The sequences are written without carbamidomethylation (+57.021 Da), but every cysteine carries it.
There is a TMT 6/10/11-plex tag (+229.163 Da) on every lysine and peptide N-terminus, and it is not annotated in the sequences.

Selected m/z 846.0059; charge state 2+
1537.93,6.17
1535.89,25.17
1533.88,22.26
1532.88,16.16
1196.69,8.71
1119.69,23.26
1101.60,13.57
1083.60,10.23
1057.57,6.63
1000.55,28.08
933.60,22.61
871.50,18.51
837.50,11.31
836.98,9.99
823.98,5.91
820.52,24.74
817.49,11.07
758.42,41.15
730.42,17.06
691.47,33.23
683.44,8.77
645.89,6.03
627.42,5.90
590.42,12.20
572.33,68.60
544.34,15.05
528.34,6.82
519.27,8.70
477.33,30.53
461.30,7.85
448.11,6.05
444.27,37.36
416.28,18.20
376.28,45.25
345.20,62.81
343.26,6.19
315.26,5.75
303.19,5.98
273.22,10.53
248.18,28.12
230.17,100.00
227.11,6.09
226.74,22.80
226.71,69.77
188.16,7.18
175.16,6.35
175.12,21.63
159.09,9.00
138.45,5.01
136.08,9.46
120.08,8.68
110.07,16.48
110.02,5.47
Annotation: y1 at 376.28 | y2 at 477.33 | y3 at 590.42 | y4 at 691.47 | y5 at 820.52 | y6 at 933.60 | y7 at 1119.69 | b1 at 345.20 | b2 at 444.27 | b3 at 572.33 | b4 at 758.42 | b5 at 871.50 | b6 at 1000.55 | b7 at 1101.60 | b7-H2O at 1083.60 | b8-H2O at 1196.69 | a2 at 416.28 | a3 at 544.34 | a4 at 730.42 | precursor-NH3^2 at 837.50 | immonium W at 159.09 | tag ion at 230.17
Peptide matches:
#1 DVQWLQ(+0.98)TITK (0.99)
Calculated monoisotopic mass: 1689.9707 Da; Mass error: +15.7 ppm; Share of listed intensity explained: 63%; Backbone bonds with an ion: 9 of 9; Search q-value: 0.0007; Stretches of unproven order: none

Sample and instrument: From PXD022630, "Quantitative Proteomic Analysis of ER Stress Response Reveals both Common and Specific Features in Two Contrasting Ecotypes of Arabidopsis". This sample is of Arabidopsis thaliana origin. Sample conditions: material: whole seedlings. enzyme=trypsin. Instrument: Q Exactive, HCD.